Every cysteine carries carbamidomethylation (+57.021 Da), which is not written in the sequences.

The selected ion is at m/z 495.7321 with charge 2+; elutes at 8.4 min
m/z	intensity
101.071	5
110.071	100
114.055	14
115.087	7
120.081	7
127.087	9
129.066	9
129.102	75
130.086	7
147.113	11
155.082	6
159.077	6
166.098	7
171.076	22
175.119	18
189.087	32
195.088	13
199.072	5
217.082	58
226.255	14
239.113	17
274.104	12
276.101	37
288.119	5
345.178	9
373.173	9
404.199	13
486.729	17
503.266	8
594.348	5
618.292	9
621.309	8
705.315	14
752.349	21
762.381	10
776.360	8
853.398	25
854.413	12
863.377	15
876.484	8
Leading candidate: HTMNGFQR - probable
Mods: none
Molecular formula: C41H63N15O12S
Calculated mass: 989.4501 Da
Precursor error: -0.5 ppm
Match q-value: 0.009
Precursor neutral mass: 989.450 Da
Order not fixed by the main ion series: N4-Q7
Annotation:
101.07: immonium Q
110.07: immonium H
120.08: immonium F
175.12: y1
239.11: b2
486.73: precursor-H2O^2+
621.31: y5
752.35: y6
853.40: y7
Looks chimeric with: TDASDVKPC (2+), giving b2 217.08, y2 276.10, b3 288.12, y4 503.27, y5 618.29, y7 776.36

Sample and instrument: The protease used was trypsin. The instrument used was Orbitrap Exploris 480.